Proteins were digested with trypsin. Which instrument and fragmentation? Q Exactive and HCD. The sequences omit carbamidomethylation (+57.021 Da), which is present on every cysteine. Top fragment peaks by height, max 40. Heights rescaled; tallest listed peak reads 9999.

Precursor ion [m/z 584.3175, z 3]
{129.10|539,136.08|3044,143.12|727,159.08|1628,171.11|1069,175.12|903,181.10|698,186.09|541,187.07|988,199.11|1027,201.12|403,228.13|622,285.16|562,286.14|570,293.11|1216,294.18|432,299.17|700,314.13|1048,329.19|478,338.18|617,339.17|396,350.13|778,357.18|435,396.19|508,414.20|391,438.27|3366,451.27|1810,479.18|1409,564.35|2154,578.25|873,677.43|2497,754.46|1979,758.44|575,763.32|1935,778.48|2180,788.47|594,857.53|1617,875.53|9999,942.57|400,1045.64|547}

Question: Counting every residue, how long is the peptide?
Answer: A total of 15 residues.

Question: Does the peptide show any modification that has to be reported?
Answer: No, none.

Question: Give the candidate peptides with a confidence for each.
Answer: DAYEVQGIPTLILYR - very strong

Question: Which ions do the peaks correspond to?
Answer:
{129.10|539 [unassigned],136.08|3044 [immonium Y],143.12|727 [int GI-CO],159.08|1628 [a_2],171.11|1069 [int GI],175.12|903 [y_1],181.10|698 [int PT-H2O],186.09|541 [int QG],187.07|988 [b_2],199.11|1027 [int PT],201.12|403 [unassigned],228.13|622 [int VQ],285.16|562 [int VQG],286.14|570 [unassigned],293.11|1216 [int YE],294.18|432 [unassigned],299.17|700 [int QGI],314.13|1048 [unassigned],329.19|478 [unassigned],338.18|617 [y_2],339.17|396 [int EVQ-H2O],350.13|778 [b_3],357.18|435 [int EVQ],396.19|508 [unassigned],414.20|391 [int EVQG],438.27|3366 [y_7^2],451.27|1810 [y_3],479.18|1409 [b_4],564.35|2154 [y_4],578.25|873 [b_5],677.43|2497 [y_5],754.46|1979 [unassigned],758.44|575 [unassigned],763.32|1935 [b_7],778.48|2180 [y_6],788.47|594 [unassigned],857.53|1617 [y_7-H2O],875.53|9999 [y_7],942.57|400 [unassigned],1045.64|547 [y_9]}

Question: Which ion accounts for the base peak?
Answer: m/z 875.53 is due to y_7, that is, the last 7 residues (PTLILYR), charge 1+.